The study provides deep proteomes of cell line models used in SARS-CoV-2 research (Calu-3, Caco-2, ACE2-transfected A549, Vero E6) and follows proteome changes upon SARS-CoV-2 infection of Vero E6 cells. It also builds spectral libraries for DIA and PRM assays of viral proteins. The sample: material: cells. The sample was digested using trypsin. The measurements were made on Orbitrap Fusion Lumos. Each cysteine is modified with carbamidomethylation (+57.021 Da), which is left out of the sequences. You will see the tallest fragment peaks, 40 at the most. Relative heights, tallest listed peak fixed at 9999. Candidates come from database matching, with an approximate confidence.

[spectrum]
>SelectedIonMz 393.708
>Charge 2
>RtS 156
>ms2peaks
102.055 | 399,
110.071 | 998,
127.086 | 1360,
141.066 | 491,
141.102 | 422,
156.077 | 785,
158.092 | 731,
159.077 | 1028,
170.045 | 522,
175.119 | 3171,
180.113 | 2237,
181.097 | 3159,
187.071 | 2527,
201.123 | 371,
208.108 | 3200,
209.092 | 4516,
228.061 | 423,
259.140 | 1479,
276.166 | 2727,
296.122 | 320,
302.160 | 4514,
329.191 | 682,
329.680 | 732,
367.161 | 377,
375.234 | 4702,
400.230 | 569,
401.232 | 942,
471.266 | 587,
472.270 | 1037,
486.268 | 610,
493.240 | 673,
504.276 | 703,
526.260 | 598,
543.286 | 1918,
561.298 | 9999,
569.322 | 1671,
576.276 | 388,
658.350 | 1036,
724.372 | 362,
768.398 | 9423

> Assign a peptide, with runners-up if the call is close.
QPGEVTR - 99%

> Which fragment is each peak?
y1+ 175.119
y2+ 276.166
y3+ 375.234
y4+ 504.276
y5+ 561.298
y6+ 658.350
y6++ 329.680
y1-NH3+ 158.092
y2-NH3+ 259.140
y4-H2O+ 486.268
y5-H2O+ 543.286
b2-H2O+ 208.108
b2-NH3+ 209.092
b5-H2O+ 493.240
int. GE-CO 159.077
int. GE 187.071
int. VT 201.123
imm E 102.055

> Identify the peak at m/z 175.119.
Ion y1+ is the peak at m/z 175.119: the last residue (R), charge 1+.

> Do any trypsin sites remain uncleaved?
Count: 0.